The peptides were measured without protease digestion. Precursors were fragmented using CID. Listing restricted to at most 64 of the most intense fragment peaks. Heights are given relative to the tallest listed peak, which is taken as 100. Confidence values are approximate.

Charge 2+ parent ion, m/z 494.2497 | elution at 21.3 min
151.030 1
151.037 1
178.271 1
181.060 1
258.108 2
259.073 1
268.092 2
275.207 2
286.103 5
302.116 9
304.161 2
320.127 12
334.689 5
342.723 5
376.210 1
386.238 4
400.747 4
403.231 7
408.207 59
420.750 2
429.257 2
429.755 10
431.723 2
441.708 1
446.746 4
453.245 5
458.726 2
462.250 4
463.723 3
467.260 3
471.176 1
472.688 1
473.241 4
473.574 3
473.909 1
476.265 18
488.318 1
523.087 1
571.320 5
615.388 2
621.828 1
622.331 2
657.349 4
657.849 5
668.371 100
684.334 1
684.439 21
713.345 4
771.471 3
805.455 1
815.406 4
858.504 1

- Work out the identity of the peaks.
  y6+ = 668.371 | y7++ = 408.207 | b3+ = 320.127 | b3-H2O+ = 302.116 | y3+ = 403.231 | y6++ = 334.689 | y5+ = 571.320 | precursor-CH4SO++ = 462.250 | y7+ = 815.406 | y8++ = 458.726 | y2+ = 304.161 | b7+ = 684.334 | y7-CH4SO++ = 376.210

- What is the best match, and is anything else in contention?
  - ATM[+15.9949]PPAVER (prob. 99%)

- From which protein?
  Probable ATP-dependent RNA helicase DDX23 (DDX23, Q9BUQ8), residues 607 to 615.